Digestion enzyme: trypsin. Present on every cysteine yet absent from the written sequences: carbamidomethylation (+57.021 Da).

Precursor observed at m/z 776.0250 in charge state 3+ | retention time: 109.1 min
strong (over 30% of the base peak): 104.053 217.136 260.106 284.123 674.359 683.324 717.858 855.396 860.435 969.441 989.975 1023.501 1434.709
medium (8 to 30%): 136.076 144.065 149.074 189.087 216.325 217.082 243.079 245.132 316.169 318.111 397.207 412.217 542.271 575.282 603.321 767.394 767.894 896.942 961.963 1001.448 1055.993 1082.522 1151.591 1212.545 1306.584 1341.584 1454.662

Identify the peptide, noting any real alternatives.
DTMGEMQVPADKYWAAQTQR
Posterior probability: 99%

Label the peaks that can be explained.
y12^2+	717.858
y12	1434.709
immonium M	104.053
y7	860.435
y6	674.359
MQ internal	260.106
y8	1023.501
PAD internal	284.123
y17^2+	989.975
b2	217.082
y5	603.321
a2	189.087
y15^2+	896.942
MGE internal	318.111
y13^2+ iso1	767.894
PADK internal	412.217
y13^2+	767.394
y9	1151.591
PADKY internal	575.282
immonium Y	136.076

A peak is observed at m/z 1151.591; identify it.
Ion: y9. m/z: 1151.591. Corresponds to the last 9 residues (KYWAAQTQR), charge 1+.